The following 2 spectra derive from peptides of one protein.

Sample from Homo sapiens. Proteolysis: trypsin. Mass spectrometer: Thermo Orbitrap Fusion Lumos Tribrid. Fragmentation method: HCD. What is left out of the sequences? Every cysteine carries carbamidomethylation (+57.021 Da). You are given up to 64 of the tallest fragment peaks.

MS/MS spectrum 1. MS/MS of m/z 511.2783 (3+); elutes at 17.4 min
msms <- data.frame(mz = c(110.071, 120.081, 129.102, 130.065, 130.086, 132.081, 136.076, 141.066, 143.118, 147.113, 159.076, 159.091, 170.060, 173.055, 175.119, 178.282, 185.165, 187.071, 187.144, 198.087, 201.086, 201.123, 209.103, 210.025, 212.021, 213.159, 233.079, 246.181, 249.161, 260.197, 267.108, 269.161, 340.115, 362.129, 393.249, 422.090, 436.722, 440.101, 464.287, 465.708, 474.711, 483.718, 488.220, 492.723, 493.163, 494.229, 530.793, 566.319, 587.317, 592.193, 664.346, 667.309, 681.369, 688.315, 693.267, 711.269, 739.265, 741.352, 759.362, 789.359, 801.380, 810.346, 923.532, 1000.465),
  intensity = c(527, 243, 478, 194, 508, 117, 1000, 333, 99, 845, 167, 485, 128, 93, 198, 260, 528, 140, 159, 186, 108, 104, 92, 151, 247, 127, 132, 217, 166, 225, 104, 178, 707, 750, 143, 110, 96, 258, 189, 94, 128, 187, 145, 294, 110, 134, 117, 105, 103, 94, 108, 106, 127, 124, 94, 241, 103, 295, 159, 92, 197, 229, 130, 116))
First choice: ADTLAHHNDIALLK [99%]
Peak assignments: y1 at 147.113, imm(H) at 110.071, y1-NH3 at 130.086, y1-H2O at 129.102, y2 at 260.197, a2 at 159.076, y3^2 at 187.144, b9^2 at 488.220, b2 at 187.071, y8 at 923.532, y9^2 at 530.793, y10^2 at 566.319

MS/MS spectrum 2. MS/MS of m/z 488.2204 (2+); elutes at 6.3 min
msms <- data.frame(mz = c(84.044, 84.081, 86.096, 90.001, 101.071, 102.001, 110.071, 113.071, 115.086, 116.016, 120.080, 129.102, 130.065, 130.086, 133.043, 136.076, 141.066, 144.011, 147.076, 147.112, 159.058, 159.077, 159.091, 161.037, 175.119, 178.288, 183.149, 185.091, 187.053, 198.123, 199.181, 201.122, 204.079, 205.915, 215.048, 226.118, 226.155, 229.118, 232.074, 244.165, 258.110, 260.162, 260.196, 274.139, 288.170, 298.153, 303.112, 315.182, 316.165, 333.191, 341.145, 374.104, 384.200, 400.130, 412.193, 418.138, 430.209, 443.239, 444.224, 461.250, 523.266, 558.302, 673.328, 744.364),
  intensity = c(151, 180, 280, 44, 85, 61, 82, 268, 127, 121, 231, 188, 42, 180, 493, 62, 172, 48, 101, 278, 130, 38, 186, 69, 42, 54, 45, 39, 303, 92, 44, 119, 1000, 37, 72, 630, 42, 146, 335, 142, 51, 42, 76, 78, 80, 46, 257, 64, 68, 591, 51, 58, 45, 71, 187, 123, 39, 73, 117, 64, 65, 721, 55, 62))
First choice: CAADPQWK [99%]
Peak assignments: a2 at 204.079, y4 at 558.302, int PQ at 226.118, y2 at 333.191, a1 at 133.043, b2 at 232.074, y1 at 147.112, b3 at 303.112, y1-H2O at 129.102, imm(W) at 159.091, y1-NH3 at 130.086, imm(K-NH3) at 84.081, imm(Q-NH3) at 84.044, b4 at 418.138, y3-NH3 at 444.224, int PQ-CO at 198.123, imm(Q) at 101.071, y3-H2O at 443.239, b4-H2O at 400.130, y2-NH3 at 316.165, y3 at 461.250, y2-H2O at 315.182, y6 at 744.364, y5 at 673.328, int DPQ at 341.145, int AAD at 258.110

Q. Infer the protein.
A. Urokinase-type plasminogen activator (PLAU, P00749).

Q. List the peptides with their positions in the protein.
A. ADTLAHHNDIALLK (267-280), CAADPQWK (361-368).

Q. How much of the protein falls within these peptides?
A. Sequence coverage is 5% (22 of 431 residues).